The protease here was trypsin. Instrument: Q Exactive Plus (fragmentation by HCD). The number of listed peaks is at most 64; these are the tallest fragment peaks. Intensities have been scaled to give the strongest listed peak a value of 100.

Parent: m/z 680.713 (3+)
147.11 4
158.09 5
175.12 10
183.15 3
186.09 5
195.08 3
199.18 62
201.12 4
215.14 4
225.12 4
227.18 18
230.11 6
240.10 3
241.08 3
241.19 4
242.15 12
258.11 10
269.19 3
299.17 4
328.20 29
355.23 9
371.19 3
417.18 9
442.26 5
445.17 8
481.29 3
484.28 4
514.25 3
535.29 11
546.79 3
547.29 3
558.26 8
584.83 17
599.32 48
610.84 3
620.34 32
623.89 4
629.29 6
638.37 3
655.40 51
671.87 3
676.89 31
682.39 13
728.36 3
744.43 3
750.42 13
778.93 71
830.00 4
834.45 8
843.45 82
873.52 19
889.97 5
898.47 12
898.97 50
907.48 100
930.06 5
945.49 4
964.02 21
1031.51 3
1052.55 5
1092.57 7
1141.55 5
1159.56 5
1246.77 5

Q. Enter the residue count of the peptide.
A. It has 18 residues.

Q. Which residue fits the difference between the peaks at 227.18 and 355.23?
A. Peak-to-peak difference 128.05; matches glutamine (Q), residue mass 128.06.

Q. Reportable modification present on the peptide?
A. None.

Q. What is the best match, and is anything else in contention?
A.
* LLQEGFLAVGELDPLNRR: 99%

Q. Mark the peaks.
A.
mz,ion
158.09,y1-NH3
175.12,y1
199.18,a2
227.18,b2
230.11,internal QE-CO
240.10,internal QE-H2O
242.15,internal LQ
258.11,internal QE
328.20,y5²⁺
355.23,b3
371.19,internal LQE
442.26,y7²⁺
481.29,internal PLNR
484.28,b4
535.29,y9²⁺
584.83,y10²⁺
620.34,y11²⁺
638.37,y5-NH3
655.40,y5
676.89,y12²⁺
750.42,y13²⁺
778.93,y14²⁺
834.45,y15-H2O²⁺
843.45,y15²⁺
898.47,y16-H2O²⁺
898.97,y16-NH3²⁺
907.48,y16²⁺
964.02,y17²⁺
1052.55,y9-NH3

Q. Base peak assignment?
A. The peak at m/z 907.48 is y16²⁺: the last 16 residues (QEGFLAVGELDPLNRR), charge 2+.

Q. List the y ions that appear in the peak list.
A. y1, y5, y7, y9, y10, y11, y12, y13, y14, y15, y16 and y17.